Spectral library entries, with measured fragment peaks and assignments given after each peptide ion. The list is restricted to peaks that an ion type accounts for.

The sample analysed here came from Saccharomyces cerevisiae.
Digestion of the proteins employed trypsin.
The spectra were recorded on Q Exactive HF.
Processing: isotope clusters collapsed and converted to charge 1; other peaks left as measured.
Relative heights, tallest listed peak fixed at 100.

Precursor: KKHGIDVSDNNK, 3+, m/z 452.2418
[110.072,11] (imm. H)
[129.102,93] (b2++)
[130.086,11] (y1-NH3+)
[143.118,18] (int GI-CO)
[147.113,15] (y1+)
[171.113,4] (int GI)
[187.108,29] (int VS)
[195.089,3] (int HG)
[203.067,5] (int SD)
[215.105,3] (int DV)
[230.078,6] (int DN)
[244.130,3] (y2-NH3+)
[257.198,6] (b2+)
[261.156,16] (y2+)
[286.138,7] (int GID)
[340.198,6] (b6++)
[358.172,10] (y3-NH3+)
[375.200,20] (y3+)
[423.199,8] (int HGID)
[431.151,3] (int SDNN)
[436.268,6] (int KHGI)
[490.226,18] (y4+)
[564.362,3] (b5+)
[577.257,100] (y5+)
[662.363,18] (b6-NH3+)
[676.321,34] (y6+)
[679.396,5] (b6+)
[791.356,35] (y7+)
Match confidence: confident

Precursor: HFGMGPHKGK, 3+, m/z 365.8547
[84.081,38] (imm. K-NH3)
[104.053,10] (imm. M)
[110.072,100] (imm. H)
[120.081,24] (imm. F)
[129.103,28] (y1-H2O+)
[130.087,6] (y1-NH3+)
[147.113,4] (y1+)
[161.075,3] (int GM-CO)
[177.102,3] (int FG-CO)
[186.125,3] (y2-H2O+)
[189.070,2] (int GM)
[204.134,11] (y2+)
[205.098,3] (int FG)
[207.125,2] (int PH-CO)
[235.121,3] (int PH)
[257.139,14] (a2+)
[266.161,8] (int HK)
[285.135,15] (b2+)
[292.141,3] (int GPH)
[314.220,4] (y3-H2O+)
[324.145,5] (b3-H2O+)
[332.227,8] (y3+)
[342.156,7] (b3+)
[363.215,2] (int PHK)
[420.235,3] (int GPHK)
[451.278,1] (y4-H2O+)
[469.290,6] (y4+)
[473.196,2] (b4+)
[502.221,2] (a5+)
[530.218,8] (b5+)
[566.338,3] (y5+)
[623.363,7] (y6+)
[754.405,2] (y7+)
[811.418,3] (y8+)
Match confidence: confident